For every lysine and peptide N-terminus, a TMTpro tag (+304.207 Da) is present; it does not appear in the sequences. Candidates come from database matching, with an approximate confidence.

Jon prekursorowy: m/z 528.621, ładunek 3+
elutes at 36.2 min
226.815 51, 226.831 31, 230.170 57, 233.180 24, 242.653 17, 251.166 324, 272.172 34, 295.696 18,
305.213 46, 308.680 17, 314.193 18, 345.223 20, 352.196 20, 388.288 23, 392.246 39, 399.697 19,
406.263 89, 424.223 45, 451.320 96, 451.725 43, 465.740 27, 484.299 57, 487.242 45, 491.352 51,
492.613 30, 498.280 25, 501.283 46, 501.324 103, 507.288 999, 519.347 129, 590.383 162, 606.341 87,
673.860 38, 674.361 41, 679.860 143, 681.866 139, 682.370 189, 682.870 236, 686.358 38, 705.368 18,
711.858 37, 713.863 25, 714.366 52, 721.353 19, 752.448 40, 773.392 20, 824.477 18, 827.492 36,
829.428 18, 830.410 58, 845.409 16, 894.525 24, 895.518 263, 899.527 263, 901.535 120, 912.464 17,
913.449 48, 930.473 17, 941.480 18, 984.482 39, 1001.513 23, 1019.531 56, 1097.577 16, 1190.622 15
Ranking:
1) TIAM[+15.9949]GSSDGLRR (0.99)
Formula: C58[13C]7H115N19[15N]2O22S | Share of listed intensity explained: 48% | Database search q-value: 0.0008 | Stretches of unproven order: G5-S6, G9-R11
Annotation:
  242.653 y(4)-NH3^2
  251.166 y(4)^2
  305.213 cleaved tag
  308.680 y(5)^2
  314.193 y(2)-NH3
  352.196 y(6)^2
  406.263 b(1)
  424.223 y(8)^2
  484.299 y(4)-NH3
  491.352 a(2)
  501.324 y(4)
  507.288 prec-CH4SO^3
  519.347 b(2)
  590.383 b(3)
  686.358 y(6)-NH3
  705.368 b(11)^2
  773.392 y(7)-NH3
  829.428 y(8)-H2O
  830.410 y(8)-NH3
  930.473 y(9)-CH4SO
  1001.513 y(10)-CH4SO
  1019.531 b(8)-CH4SO

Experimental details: Enzyme used for proteolysis: trypsin. The measurements were made on Orbitrap Fusion Lumos.